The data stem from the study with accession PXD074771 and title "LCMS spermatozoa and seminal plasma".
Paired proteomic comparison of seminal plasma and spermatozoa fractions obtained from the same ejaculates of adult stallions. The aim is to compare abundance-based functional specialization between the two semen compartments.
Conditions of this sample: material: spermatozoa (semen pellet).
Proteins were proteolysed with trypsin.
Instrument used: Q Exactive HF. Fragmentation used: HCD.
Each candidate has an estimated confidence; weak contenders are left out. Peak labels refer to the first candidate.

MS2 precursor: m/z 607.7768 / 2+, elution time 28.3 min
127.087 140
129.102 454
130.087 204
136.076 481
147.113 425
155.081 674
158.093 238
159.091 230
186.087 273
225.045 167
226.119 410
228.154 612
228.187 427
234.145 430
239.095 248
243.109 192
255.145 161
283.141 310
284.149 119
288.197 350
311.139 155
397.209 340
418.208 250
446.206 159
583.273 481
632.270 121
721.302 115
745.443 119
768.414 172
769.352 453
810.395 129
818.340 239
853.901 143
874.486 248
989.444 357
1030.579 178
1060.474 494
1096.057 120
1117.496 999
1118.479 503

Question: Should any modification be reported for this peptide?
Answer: No.

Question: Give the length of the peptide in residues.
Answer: Length: 11 residues.

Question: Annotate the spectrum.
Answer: y10 (1117.496) | b2 (155.081) | y9 (1060.474) | imm Y (136.076) | y5 (583.273) | y1-H2O (129.102) | y6 (769.352) | y2 (234.145) | y1 (147.113) | b3 (226.119) | y8 (989.444) | y3 (397.209) | b4 (283.141) | int. GAG (186.087) | a5 (418.208) | b8 (818.340) | imm W (159.091) | y1-NH3 (130.087) | a4 (255.145) | b5 (446.206) | a2 (127.087)

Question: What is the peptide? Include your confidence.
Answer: PGAGYWGEYSK
ID confidence: 99%

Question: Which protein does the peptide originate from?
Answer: Sphingomyelin phosphodiesterase (SMPD1, F6PH25), residues 434 to 444.

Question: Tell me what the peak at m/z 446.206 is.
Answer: m/z: 446.206 | Ion: b5 | Description: the first 5 residues (PGAGY), charge 1+